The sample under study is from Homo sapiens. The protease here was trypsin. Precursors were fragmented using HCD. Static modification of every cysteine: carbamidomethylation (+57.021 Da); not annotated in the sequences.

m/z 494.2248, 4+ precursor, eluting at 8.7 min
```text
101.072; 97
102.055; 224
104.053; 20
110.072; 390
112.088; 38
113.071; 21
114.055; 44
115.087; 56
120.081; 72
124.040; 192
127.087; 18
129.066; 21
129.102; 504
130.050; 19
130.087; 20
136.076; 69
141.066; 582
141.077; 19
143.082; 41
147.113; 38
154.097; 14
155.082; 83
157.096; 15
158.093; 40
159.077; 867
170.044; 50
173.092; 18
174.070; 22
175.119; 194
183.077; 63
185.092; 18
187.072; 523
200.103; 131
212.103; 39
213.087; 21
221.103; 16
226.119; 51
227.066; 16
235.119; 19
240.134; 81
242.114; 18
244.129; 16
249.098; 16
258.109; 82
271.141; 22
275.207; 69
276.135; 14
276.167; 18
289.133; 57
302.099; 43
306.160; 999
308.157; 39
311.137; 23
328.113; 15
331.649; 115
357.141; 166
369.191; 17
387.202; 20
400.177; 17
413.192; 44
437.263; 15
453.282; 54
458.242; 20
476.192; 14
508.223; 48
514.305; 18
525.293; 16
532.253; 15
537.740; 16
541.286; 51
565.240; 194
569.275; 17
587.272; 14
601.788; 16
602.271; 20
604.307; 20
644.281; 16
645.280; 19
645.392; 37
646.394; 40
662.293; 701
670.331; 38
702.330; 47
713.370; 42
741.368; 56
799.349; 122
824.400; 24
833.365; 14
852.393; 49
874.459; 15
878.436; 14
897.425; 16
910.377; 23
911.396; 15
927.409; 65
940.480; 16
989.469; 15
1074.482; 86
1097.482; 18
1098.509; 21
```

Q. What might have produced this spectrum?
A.
1) GEDAAQAEKFQHPGSDMR, 0.99

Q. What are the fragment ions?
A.
- 101.072: immonium Q
- 102.055: immonium E
- 104.053: immonium M
- 110.072: immonium H
- 112.088: immonium R-17
- 115.087: internal AA-28
- 120.081: immonium F
- 127.087: internal PG-28
- 143.082: internal AA
- 155.082: internal PG
- 158.093: y1-17
- 159.077: a2
- 175.119: y1
- 187.072: b2
- 200.103: internal AQ
- 235.119: internal HP
- 242.114: internal PGS
- 258.109: internal DAA
- 271.141: internal AAQ
- 276.135: internal FQ
- 289.133: y2-17
- 302.099: b3
- 306.160: y2
- 331.649: y6^2+
- 357.141: internal PGSD
- 400.177: y7^2+
- 413.192: internal FQH
- 508.223: y4
- 537.740: y9^2+
- 541.286: internal KFQH
- 565.240: y5
- 601.788: y10^2+
- 644.281: y6-18
- 662.293: y6
- 799.349: y7
- 910.377: y8-17
- 927.409: y8
- 1074.482: y9

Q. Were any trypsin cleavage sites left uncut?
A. Yes, 1: after K9.

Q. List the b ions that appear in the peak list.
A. b2 and b3.

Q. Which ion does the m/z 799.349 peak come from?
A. It is y7 at m/z 799.349: the last 7 residues (HPGSDMR), charge 1+.